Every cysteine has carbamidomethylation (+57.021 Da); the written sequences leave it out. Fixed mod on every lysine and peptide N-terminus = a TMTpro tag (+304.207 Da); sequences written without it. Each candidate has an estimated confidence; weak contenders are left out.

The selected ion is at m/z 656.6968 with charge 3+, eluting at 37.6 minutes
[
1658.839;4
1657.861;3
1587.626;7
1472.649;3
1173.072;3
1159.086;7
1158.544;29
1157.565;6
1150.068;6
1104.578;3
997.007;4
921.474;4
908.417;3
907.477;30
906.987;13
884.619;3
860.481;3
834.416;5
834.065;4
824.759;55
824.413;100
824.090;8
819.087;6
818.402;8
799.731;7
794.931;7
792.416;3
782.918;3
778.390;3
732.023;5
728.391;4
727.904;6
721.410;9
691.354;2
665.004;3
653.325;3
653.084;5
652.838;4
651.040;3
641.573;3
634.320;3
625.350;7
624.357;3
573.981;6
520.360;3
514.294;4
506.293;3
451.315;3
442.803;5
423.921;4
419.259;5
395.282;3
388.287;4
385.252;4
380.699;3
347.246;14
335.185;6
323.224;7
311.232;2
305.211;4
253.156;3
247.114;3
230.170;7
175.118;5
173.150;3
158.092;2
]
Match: STVEDKADEPIR [very likely, 90%]
Elemental formula: C72[13C]14H144N18[15N]4O29
Theoretical neutral mass: 1967.0821 Da
Organism: Homo sapiens
Precursor neutral mass: 1967.069 Da
Stretches of unproven order: S1-E4, D5-D8, P10-I11
Matched peaks: [(158.092, "y1-NH3+"), (175.118, "y1+"), (305.211, "tag ion"), (385.252, "y3+"), (514.294, "y4+"), (624.357, "y8++"), (721.410, "b4+"), (727.904, "b8++"), (792.416, "b9++"), (818.402, "b5-H2O+")]

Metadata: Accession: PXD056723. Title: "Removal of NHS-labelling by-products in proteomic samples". Species in the dataset: Homo sapiens and Bos taurus. The sample: strain: Expi293; material: cell line tryptic peptides; treatment: Tris quench. Cleaved with trypsin. Data were collected with HCD fragmentation on Orbitrap Ascend.